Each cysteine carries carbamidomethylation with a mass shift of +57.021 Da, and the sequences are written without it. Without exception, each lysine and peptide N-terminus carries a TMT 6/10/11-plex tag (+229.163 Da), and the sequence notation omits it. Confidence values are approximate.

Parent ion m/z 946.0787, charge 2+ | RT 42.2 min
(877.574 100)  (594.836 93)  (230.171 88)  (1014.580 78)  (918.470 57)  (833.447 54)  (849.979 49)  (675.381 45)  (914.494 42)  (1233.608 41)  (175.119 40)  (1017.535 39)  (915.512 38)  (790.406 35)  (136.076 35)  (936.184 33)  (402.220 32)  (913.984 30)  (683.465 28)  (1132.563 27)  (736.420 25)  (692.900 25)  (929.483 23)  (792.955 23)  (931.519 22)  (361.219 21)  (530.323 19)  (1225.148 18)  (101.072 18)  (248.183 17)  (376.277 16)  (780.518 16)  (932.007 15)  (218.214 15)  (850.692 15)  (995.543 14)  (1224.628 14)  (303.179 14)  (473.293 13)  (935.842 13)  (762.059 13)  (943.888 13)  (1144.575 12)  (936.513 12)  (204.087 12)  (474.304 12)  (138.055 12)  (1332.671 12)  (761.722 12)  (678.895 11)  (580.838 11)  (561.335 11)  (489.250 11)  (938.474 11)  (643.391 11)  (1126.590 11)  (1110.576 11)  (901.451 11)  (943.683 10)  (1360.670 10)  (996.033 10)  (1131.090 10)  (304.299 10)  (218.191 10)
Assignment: GSVGIGGSAVPPPPIK [very strong, 99%]
Theoretical neutral mass: 1890.1344 Da
Matched intensity: 24%
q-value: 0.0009
Protein: YTH domain-containing family protein (Ythdf3, A6IH99)
Neutral mass: 1890.143 Da
Fragment ions: 230.171 is cleaved tag | 376.277 is y1 | 473.293 is b3 | 643.391 is b5 | 683.465 is y4 | 780.518 is y5 | 877.574 is y6 | 915.512 is b9 | 1014.580 is b10

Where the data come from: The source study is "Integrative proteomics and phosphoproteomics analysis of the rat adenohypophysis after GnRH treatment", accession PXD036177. Sample species: Rattus norvegicus. The protease here was trypsin. Mass spectrometer: Q Exactive HF. Fragmentation method: HCD.